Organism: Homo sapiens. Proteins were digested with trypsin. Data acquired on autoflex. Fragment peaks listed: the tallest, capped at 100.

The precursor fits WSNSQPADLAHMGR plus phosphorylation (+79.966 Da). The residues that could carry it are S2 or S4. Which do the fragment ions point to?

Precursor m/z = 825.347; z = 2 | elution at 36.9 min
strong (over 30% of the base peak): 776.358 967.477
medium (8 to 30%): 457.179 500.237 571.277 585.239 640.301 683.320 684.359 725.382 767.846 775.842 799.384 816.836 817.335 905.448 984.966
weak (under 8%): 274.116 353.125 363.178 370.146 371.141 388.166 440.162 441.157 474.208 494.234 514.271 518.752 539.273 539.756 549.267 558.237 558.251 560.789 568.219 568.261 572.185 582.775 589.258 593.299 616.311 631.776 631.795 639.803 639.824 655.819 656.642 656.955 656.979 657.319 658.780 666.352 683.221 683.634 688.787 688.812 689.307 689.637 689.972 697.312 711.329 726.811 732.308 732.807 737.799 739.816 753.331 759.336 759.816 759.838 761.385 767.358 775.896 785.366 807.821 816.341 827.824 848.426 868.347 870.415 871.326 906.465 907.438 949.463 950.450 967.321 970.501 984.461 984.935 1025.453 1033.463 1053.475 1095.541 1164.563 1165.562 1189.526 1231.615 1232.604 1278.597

Putting the modification on S4 matches b3 at 388.166, y11²⁺ at 631.776 and y12²⁺ at 688.787; putting it on S2 does not. The modification is on S4: WSNS[Phospho]QPADLAHMGR.

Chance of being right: 99%
Identified fragments: 363.178: y3, 500.237: y4, 571.277: y5, 684.359: y6, 799.384: y7, 870.415: y8, 967.477: y9, 1095.541: y10, 631.776: y11²⁺, 688.787: y12²⁺, 732.308: y13²⁺, 274.116: b2, 388.166: b3, 683.221: b5, 949.463: y9-H2O, 950.450: y9-NH3, 539.273: y10-H2O²⁺, 539.756: y10-NH3²⁺, 1164.563: y11-H3PO4, 582.775: y11-H3PO4²⁺, 1278.597: y12-H3PO4, 639.803: y12-H3PO4²⁺, 683.320: y13-H3PO4²⁺, 370.146: b3-H2O, 371.141: b3-NH3, 457.179: b4-H3PO4, 585.239: b5-H3PO4, 753.331: b7-H3PO4, 868.347: b8-H3PO4, 1189.526: b11-H3PO4, 689.307: b13-H3PO4²⁺, 776.358: p-H3PO4²⁺, 816.341: p-H2O²⁺, 816.836: p-NH3²⁺, 732.807: y13²⁺ iso1, 817.335: p-NH3²⁺ iso1, 1165.562: y11-H3PO4 iso1